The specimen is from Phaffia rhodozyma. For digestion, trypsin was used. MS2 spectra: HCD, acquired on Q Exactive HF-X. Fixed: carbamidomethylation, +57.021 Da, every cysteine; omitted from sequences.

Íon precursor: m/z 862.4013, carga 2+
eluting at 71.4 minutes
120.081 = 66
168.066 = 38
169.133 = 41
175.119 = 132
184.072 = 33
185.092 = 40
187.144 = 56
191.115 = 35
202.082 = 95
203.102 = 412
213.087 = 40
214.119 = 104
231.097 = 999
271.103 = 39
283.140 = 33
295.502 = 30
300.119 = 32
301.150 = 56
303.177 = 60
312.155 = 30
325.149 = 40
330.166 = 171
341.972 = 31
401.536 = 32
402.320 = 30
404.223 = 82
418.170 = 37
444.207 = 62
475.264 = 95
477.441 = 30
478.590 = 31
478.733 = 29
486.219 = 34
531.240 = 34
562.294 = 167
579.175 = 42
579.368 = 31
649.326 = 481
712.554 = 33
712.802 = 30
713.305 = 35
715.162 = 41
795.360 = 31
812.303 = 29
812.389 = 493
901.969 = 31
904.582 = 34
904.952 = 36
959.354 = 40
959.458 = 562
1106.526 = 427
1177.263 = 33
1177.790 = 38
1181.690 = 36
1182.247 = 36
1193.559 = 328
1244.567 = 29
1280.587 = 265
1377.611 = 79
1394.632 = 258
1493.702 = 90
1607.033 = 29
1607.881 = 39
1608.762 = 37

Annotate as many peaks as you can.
[(175.119, "y1 +R"), (303.177, "y2 +Q"), (404.223, "y3 +T"), (475.264, "y4 +A"), (562.294, "y5 +S"), (649.326, "y6 +S"), (812.389, "y7 +Y"), (959.458, "y8 +F"), (1106.526, "y9 +F"), (1193.559, "y10 +S"), (1280.587, "y11 +S"), (1394.632, "y12 +N"), (1493.702, "y13 +V"), (231.097, "b2 +TE"), (330.166, "b3 +V"), (444.207, "b4 +N"), (531.240, "b5 +S"), (795.360, "y7-17"), (1377.611, "y12-17"), (213.087, "b2-18"), (312.155, "b3-18"), (203.102, "a2"), (184.072, "internal-NS-18"), (202.082, "internal-NS"), (214.119, "internal-VN"), (283.140, "internal-VNS-18"), (301.150, "internal-VNS"), (120.081, "immonium F")]

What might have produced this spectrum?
{"TEVNSSFFYSSATQR": "firm, 99%"}

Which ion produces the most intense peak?
The ion at m/z 231.097 is b2, corresponding to the first 2 residues (TE), charge 1+.

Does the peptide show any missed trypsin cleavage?
The peptide contains none.

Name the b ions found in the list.
b2, b3, b4 and b5.